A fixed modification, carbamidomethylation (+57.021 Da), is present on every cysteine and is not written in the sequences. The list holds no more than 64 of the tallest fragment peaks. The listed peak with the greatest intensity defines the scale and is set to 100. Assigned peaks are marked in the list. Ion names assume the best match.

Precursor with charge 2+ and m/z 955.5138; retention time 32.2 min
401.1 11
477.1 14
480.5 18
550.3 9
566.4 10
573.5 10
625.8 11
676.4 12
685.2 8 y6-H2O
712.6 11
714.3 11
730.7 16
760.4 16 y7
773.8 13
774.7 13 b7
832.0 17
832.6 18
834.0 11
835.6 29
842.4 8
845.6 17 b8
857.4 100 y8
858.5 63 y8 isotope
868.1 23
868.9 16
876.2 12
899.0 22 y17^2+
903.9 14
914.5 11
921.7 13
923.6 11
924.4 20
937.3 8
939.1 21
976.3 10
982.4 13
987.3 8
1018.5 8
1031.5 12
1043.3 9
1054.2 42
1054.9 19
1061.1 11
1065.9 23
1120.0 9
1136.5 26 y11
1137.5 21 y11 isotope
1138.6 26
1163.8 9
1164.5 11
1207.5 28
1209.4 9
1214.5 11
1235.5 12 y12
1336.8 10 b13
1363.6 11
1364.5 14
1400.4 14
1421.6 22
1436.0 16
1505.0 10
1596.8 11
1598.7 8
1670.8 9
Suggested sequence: IKAAQYVAAHPGEVCPAK
Confidence in the match: 99%
PTMs: only the fixed ones
Monoisotopic mass: 1908.9880 Da
Error: +13.1 ppm
Share of listed intensity explained: 29%
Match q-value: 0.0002

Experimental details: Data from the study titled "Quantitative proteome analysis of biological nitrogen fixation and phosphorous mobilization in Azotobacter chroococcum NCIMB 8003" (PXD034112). The sample: organism: Azotobacter chroococcum; strain: NCIMB 8003; material: cells. The protease used was trypsin. MS/MS on Orbitrap Fusion, fragmentation by CID. Fragment masses are of low resolution, good to about 0.5 m/z.